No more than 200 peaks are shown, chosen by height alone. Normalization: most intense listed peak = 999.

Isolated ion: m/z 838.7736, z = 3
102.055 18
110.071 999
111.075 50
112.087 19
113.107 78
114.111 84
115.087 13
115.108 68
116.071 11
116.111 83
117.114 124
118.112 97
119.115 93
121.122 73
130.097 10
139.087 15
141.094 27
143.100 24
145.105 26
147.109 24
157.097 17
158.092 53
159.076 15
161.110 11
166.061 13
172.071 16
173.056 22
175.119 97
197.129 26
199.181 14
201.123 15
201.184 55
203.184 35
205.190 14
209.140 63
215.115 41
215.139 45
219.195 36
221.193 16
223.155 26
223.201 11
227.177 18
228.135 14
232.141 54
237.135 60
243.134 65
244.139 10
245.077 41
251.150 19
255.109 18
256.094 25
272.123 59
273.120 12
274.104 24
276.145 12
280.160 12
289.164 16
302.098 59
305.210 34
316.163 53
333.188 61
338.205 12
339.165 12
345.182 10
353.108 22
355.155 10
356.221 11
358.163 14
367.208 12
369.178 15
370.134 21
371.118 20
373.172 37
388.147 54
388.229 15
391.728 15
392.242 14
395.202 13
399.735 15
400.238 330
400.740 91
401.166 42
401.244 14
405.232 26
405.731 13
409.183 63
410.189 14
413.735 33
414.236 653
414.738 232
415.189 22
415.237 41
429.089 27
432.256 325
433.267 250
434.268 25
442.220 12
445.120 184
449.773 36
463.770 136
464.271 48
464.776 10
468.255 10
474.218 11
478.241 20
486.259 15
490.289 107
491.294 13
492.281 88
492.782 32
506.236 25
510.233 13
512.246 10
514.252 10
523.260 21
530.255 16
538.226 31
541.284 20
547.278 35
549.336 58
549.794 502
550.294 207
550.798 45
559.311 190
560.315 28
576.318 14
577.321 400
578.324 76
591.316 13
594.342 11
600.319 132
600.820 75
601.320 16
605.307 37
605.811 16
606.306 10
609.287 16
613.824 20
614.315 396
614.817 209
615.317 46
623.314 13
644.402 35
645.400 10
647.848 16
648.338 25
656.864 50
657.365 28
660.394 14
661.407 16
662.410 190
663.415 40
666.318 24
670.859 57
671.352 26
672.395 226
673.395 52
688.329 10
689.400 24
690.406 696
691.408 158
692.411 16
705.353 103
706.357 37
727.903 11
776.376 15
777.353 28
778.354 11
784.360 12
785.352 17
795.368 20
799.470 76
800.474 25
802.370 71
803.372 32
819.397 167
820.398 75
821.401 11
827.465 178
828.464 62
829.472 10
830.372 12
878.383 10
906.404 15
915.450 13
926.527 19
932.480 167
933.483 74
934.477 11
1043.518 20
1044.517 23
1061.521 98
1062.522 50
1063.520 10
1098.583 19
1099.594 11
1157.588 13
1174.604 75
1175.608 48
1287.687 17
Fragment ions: y(1) +R (175.119) | y(2) +G (232.141) | y(3) +T (333.188) | y(4) +V (432.256) | y(5) +D (547.278) | y(6) +T (648.338) | y(7) +G (705.353) | y(8) +N (819.397) | y(9) +I (932.480) | y(10) +E (1061.521) | y(11) +L (1174.604) | y(12) +I (1287.687) | b(1) +(itraq8)-Q (433.267) | b(2) +G (490.289) | b(3) +S (577.321) | b(4) +L (690.406) | b(5) +H (827.465) | b(5)^2 (414.236) | b(6) +V (926.527) | b(6)^2 (463.770) | b(7)^2 +G (492.281) | b(8) +D (1098.583) | b(8)^2 (549.794) | b(9)^2 +E (614.315) | b(10)^2 +I (670.859) | y(1)-NH3 (158.092) | y(2)-NH3 (215.115) | y(3)-NH3 (316.163) | y(5)-NH3 (530.255) | y(7)-NH3 (688.329) | y(8)-NH3 (802.370) | y(9)-NH3 (915.450) | y(10)-H2O (1043.518) | y(11)-NH3 (1157.588) | b(3)-H2O (559.311) | b(4)-H2O (672.395) | b(5)-H2O^2 (405.232) | b(8)-NH3^2 (541.284) | b(9)-H2O^2 (605.307) | a(3) (549.336) | a(4) (662.410) | a(5) (799.470) | internal VG (157.097) | internal GT (159.076) | internal NG (172.071) | internal GD (173.056) | internal IL-CO (199.181) | internal SL (201.123) | internal HV-CO (209.140) | internal EI-CO (215.139) | internal LH-CO (223.155) | internal IL (227.177) | internal IN (228.135) | internal HV (237.135) | internal EI (243.134) | internal DE (245.077) | internal LH (251.150) | internal NGT-H2O (255.109) | internal GTD-H2O (256.094) | internal VGD (272.123) | internal NGT (273.120) | internal GTD (274.104) | internal GDE (302.098) | internal EIL-H2O (338.205) | internal EIL (356.221) | internal DEI (358.163) | internal GTDV (373.172) | internal NGTD (388.147) | internal GSLH (395.202) | internal VGDE (401.166) | internal HVGD (409.183) | immonium E (102.055) | immonium H (110.071) | immonium R-NH3 (112.087) | whole tag (305.210) | tag reporter (113.107) | tag reporter (114.111) | tag reporter (115.108) | tag reporter (116.111) | tag reporter (117.114) | tag reporter (118.112) | tag reporter (119.115) | tag reporter (121.122) | immonium H+i (111.075) | internal EI+i (244.139) | b(5)-H2O^2+i (405.731) | internal HVGD+i (410.189) | b(5)^2+i (414.738) | b(5)^2+2i (415.237) | b(1)+i (434.268) | b(6)^2+i (464.271) | b(6)^2+2i (464.776) | b(2)+i (491.294) | b(7)^2+i (492.782) | b(8)^2+i (550.294) | b(8)^2+2i (550.798) | b(3)-H2O+i (560.315) | b(3)+i (578.324) | b(9)-H2O^2+i (605.811) | b(9)-H2O^2+2i (606.306) | b(9)^2+i (614.817) | b(9)^2+2i (615.317) | a(4)+i (663.415) | b(10)^2+i (671.352) | b(4)-H2O+i (673.395) | b(4)+i (691.408) | b(4)+2i (692.411) | y(7)+i (706.357) | a(5)+i (800.474) | y(8)-NH3+i (803.372) | y(8)+i (820.398) | y(8)+2i (821.401) | b(5)+i (828.464) | b(5)+2i (829.472) | y(9)+i (933.483) | y(9)+2i (934.477) | y(10)-H2O+i (1044.517) | y(10)+i (1062.522) | y(10)+2i (1063.520) | b(8)+i (1099.594) | y(11)+i (1175.608)
Rank 1: (itraq8)-QGSLHVGDEILEINGTDVTGR (prob. 99%)
Chemical formula: C99[13C]7H176N31[15N]O38
Matched intensity: 83%
Bonds covered: 20 of 20
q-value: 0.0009
Precursor neutral mass: 2513.299 Da
Residues whose order the peaks leave open: none

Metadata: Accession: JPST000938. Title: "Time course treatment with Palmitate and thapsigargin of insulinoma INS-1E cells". Organism: Rattus rattus. Recorded for this sample: material: INS-1E insulinoma cells; strain: INS-1E. Digest: trypsin. The instrument in this experiment was LTQ Orbitrap Velos; ions were fragmented by HCD.